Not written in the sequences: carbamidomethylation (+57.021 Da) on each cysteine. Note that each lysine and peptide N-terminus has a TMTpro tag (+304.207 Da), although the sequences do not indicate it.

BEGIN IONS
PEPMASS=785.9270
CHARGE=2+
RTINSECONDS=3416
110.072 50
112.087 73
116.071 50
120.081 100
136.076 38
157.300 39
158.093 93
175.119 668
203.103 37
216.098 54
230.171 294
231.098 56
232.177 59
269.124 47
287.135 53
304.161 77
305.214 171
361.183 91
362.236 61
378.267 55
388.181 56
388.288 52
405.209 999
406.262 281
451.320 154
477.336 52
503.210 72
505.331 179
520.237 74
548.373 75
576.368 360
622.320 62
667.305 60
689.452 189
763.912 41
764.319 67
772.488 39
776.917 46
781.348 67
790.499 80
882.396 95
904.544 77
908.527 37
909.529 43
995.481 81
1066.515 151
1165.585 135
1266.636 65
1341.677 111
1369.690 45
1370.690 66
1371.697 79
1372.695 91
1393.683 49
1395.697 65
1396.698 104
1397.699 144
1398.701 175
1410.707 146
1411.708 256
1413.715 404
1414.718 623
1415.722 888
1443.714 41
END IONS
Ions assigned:
175.119 → y1 +R
304.161 → y2 +E
405.209 → y3 +T
520.237 → y4 +D
667.305 → y5 +F
781.348 → y6 +N
882.396 → y7 +T
995.481 → y8 +L
1066.515 → y9 +A
1165.585 → y10 +V
406.262 → b1 +T
505.331 → b2 +V
576.368 → b3 +A
689.452 → b4 +L
790.499 → b5 +T
904.544 → b6 +N
158.093 → y1-NH3
287.135 → y2-NH3
388.181 → y3-NH3
503.210 → y4-NH3
764.319 → y6-NH3
772.488 → b5-H2O
378.267 → a1
477.336 → a2
548.373 → a3
776.917 → precursor-H2O++
203.103 → int. TE-CO
216.098 → int. TN
231.098 → int. TE
112.087 → imm. R-NH3
120.081 → imm. F
305.214 → whole tag
Hits:
1) TVALTNFDTER (99%)
Mods: only the fixed ones; Calculated monoisotopic mass: 1569.8323 Da; Share of listed intensity explained: 51%; Bonds covered: 10 of 10; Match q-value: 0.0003; Measured neutral mass: 1569.839 Da; Residues the ladder does not order: none

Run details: Species of origin: Arabidopsis thaliana. The sample: material: seedlings; medium: MS solid medium. The enzyme used for digestion was trypsin. Acquired on Q Exactive HF with HCD.